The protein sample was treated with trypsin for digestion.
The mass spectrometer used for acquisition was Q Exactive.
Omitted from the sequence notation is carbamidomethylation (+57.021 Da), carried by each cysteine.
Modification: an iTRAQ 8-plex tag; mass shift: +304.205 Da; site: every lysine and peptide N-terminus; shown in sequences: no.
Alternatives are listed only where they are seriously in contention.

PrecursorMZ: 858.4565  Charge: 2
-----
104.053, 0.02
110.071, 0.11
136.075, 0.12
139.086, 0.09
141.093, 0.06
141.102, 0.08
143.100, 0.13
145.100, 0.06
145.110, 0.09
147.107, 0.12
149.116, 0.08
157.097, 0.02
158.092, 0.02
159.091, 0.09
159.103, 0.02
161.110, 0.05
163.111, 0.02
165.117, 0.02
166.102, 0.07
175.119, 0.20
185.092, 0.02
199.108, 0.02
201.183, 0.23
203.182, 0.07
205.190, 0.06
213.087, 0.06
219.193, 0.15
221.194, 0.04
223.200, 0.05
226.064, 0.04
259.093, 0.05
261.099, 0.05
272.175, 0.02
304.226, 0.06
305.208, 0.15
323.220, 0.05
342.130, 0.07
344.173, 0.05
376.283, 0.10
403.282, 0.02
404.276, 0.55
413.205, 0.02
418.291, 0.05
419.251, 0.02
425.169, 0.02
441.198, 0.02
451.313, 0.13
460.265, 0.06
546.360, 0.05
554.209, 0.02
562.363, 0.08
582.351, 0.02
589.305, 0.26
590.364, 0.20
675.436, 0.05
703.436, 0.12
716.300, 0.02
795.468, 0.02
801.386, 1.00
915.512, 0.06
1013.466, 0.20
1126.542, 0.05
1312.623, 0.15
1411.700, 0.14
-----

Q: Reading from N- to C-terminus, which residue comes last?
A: R = arginine.

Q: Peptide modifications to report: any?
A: No reportable modification.

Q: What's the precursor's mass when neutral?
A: Taking the proton mass 1.00728 off the m/z and then multiplying by 2 gives 1714.898 Da.

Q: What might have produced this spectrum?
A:
1. VWIPDPDEVWR (prob. 99%)

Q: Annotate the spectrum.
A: {"y1": 175.119, "y3": 460.265, "y4": 589.305, "y6": 801.386, "y8": 1013.466, "y9": 1126.542, "y10": 1312.623, "b1": 404.276, "b2": 590.364, "b3": 703.436, "b5": 915.512, "y1-NH3": 158.092, "y2-NH3": 344.173, "a1": 376.283, "a2": 562.363, "a3": 675.436, "internal PD-CO": 185.092, "internal PD": 213.087, "internal PDEV": 441.198, "internal PDPDE": 554.209, "imm(W)": 159.091, "cleaved tag": 305.208}